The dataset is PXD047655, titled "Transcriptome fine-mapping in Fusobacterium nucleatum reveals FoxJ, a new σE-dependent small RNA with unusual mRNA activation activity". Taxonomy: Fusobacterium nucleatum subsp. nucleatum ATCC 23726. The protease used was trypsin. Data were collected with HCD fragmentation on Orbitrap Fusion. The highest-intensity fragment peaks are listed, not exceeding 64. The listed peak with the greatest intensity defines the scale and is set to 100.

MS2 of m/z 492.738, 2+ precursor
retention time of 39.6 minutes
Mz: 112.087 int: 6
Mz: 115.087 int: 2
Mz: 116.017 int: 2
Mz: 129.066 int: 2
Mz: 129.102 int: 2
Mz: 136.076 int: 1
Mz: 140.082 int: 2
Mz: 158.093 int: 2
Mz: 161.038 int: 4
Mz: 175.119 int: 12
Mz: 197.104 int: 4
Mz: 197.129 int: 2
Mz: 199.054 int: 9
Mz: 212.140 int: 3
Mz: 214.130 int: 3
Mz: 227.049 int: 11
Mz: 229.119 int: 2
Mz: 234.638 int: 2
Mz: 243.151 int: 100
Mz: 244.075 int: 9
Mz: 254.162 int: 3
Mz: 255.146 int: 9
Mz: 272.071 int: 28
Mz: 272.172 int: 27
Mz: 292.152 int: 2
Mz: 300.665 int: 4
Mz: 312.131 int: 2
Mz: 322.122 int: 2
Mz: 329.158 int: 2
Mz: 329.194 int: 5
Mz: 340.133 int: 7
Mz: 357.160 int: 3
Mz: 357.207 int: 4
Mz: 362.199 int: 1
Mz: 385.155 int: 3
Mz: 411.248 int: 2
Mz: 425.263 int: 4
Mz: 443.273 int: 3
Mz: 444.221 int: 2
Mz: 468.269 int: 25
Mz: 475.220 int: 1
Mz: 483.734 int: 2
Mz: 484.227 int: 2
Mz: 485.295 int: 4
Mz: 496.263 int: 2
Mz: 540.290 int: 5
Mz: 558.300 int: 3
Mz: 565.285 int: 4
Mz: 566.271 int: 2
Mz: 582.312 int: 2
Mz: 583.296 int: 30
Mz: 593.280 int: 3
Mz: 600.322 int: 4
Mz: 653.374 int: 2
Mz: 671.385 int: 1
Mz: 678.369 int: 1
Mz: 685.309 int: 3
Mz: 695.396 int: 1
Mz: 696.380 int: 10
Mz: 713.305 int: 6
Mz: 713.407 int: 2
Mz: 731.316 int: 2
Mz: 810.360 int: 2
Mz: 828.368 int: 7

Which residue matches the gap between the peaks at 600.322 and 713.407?
The gap comes to 113.085. The residue that fits is leucine or isoleucine (L/I), residue mass 113.084.

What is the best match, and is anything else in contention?
1. C(+57.02)Q(-17.03)LDGRPR: 0.90

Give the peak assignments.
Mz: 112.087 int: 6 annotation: immonium R-NH3
Mz: 115.087 int: 2 annotation: ?
Mz: 116.017 int: 2 annotation: ?
Mz: 129.066 int: 2 annotation: ?
Mz: 129.102 int: 2 annotation: ?
Mz: 136.076 int: 1 annotation: ?
Mz: 140.082 int: 2 annotation: ?
Mz: 158.093 int: 2 annotation: y1-NH3+
Mz: 161.038 int: 4 annotation: ?
Mz: 175.119 int: 12 annotation: y1+
Mz: 197.104 int: 4 annotation: ?
Mz: 197.129 int: 2 annotation: ?
Mz: 199.054 int: 9 annotation: ?
Mz: 212.140 int: 3 annotation: ?
Mz: 214.130 int: 3 annotation: int(GR)
Mz: 227.049 int: 11 annotation: ?
Mz: 229.119 int: 2 annotation: int(LD)
Mz: 234.638 int: 2 annotation: y4-NH3++
Mz: 243.151 int: 100 annotation: y4++
Mz: 244.075 int: 9 annotation: a2+
Mz: 254.162 int: 3 annotation: y2-H2O+
Mz: 255.146 int: 9 annotation: y2-NH3+
Mz: 272.071 int: 28 annotation: b2+
Mz: 272.172 int: 27 annotation: y2+
Mz: 292.152 int: 2 annotation: y5-NH3++
Mz: 300.665 int: 4 annotation: y5++
Mz: 312.131 int: 2 annotation: ?
Mz: 322.122 int: 2 annotation: ?
Mz: 329.158 int: 2 annotation: int(DGR)
Mz: 329.194 int: 5 annotation: ?
Mz: 340.133 int: 7 annotation: ?
Mz: 357.160 int: 3 annotation: b6++
Mz: 357.207 int: 4 annotation: y6++
Mz: 362.199 int: 1 annotation: ?
Mz: 385.155 int: 3 annotation: b3+
Mz: 411.248 int: 2 annotation: y3-NH3+
Mz: 425.263 int: 4 annotation: ?
Mz: 443.273 int: 3 annotation: ?
Mz: 444.221 int: 2 annotation: ?
Mz: 468.269 int: 25 annotation: y4-NH3+
Mz: 475.220 int: 1 annotation: ?
Mz: 483.734 int: 2 annotation: prec-H2O++
Mz: 484.227 int: 2 annotation: prec-NH3++
Mz: 485.295 int: 4 annotation: y4+
Mz: 496.263 int: 2 annotation: ?
Mz: 540.290 int: 5 annotation: ?
Mz: 558.300 int: 3 annotation: ?
Mz: 565.285 int: 4 annotation: ?
Mz: 566.271 int: 2 annotation: ?
Mz: 582.312 int: 2 annotation: y5-H2O+
Mz: 583.296 int: 30 annotation: y5-NH3+
Mz: 593.280 int: 3 annotation: ?
Mz: 600.322 int: 4 annotation: y5+
Mz: 653.374 int: 2 annotation: ?
Mz: 671.385 int: 1 annotation: ?
Mz: 678.369 int: 1 annotation: ?
Mz: 685.309 int: 3 annotation: a6+
Mz: 695.396 int: 1 annotation: y6-H2O+
Mz: 696.380 int: 10 annotation: y6-NH3+
Mz: 713.305 int: 6 annotation: b6+
Mz: 713.407 int: 2 annotation: y6+
Mz: 731.316 int: 2 annotation: ?
Mz: 810.360 int: 2 annotation: b7+
Mz: 828.368 int: 7 annotation: ?

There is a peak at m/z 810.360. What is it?
The identity of the m/z 810.360 peak is b7+: the first 7 residues (CQLDGRP), charge 1+.

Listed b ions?
b2, b3, b6 and b7.

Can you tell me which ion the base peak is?
You are looking at y4++ at m/z 243.151, which corresponds to the last 4 residues (GRPR), charge 2+.